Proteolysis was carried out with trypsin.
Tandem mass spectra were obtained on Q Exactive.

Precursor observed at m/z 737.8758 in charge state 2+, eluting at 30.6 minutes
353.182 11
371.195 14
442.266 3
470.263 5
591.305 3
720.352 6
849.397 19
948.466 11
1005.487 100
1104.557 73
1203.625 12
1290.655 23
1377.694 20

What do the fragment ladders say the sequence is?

The precursor at m/z 737.8758 with charge 2+ has a neutral mass of 1473.737 Da.

y series (read from the C-terminus; start 19.018, water plus a proton):
y? 591.305: +572.287 = an unread stretch
y? 720.352: +129.047 = E
y? 849.397: +129.045 = E
y? 948.466: +99.069 = V
y? 1005.487: +57.021 = G
y? 1104.557: +99.070 = V
y? 1203.625: +99.068 = V
y? 1290.655: +87.030 = S
y? 1377.694: +87.039 = S
What is left from the last y ion to MH+: 97.05 = P

From the N-terminus, the b series, with one proton (1.007) as its origin:
b? 371.195: +370.188 = an unread stretch
b? 470.263: +99.068 = V

Sequence with mass gaps: PSSVVGVEE(572.287 Da).

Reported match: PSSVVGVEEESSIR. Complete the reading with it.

ESSIR weighs 572.292, for the gap of 572.287.
Peptide mass: 1473.731 Da (calculated).

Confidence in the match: firm
Ions assigned: 1005.49 y9; 1104.56 y10; 1290.66 y12; 1377.69 y13; 849.40 y7; 371.20 b4; 1203.63 y11; 353.18 b4-H2O; 948.47 y8; 720.35 y6; 470.26 b5; 442.27 a5; 591.31 y5